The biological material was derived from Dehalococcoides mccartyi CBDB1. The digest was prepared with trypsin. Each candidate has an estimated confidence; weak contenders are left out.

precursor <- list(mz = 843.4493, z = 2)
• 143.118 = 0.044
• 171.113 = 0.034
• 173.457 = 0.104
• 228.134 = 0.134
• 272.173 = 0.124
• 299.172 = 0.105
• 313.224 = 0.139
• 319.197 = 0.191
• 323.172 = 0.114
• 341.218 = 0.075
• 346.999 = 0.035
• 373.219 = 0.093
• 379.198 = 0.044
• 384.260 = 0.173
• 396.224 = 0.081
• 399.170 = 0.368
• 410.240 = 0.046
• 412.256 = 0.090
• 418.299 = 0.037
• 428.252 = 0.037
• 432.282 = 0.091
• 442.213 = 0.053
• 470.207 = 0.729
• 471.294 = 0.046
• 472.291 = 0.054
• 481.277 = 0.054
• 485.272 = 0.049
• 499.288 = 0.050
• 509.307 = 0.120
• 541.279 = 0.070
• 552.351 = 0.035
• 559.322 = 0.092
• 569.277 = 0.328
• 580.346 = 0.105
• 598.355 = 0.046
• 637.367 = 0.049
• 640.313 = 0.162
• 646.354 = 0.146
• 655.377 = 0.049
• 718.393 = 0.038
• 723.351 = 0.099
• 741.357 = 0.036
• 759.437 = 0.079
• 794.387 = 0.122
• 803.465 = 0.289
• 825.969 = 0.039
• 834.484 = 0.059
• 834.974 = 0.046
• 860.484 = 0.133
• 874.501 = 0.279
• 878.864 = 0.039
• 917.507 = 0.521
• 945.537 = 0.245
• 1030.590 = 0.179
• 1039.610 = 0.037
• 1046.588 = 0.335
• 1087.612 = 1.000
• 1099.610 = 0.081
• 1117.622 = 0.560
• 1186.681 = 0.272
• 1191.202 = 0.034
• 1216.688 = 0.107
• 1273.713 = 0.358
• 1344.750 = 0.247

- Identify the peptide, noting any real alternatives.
  [-17.0265]-QGVMAVATAAGNTVITAK (0.99)

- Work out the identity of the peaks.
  [(470.207, "b(5)"), (1117.622, "y(12)"), (399.170, "b(4)"), (1046.588, "y(11)"), (569.277, "b(6)"), (803.465, "y(8)"), (874.501, "y(9)"), (945.537, "y(10)"), (319.197, "y(3)"), (640.313, "b(7)"), (794.387, "b(9)-H2O"), (1216.688, "y(13)"), (723.351, "b(8)-H2O"), (432.282, "y(4)"), (1099.610, "y(12)-H2O"), (541.279, "a(6)"), (442.213, "a(5)"), (428.252, "internal NTVI"), (741.357, "b(8)")]
Likely also present: GIGLASVGLGTLSSVTPR, charge 2, m/z 842.98; its peaks: b(2) 171.113, b(3) 228.134, y(2) 272.173, b(4) 341.218, y(3) 373.219, b(5) 412.256, y(4) 472.291, b(6) 499.288, y(5) 559.322, b(7) 598.355, y(6) 646.354, b(8) 655.377, y(7) 759.437, y(8) 860.484, y(9) 917.507, y(10) 1030.590, b(12) 1039.610, y(11) 1087.612, y(12) 1186.681, y(13) 1273.713, y(14) 1344.750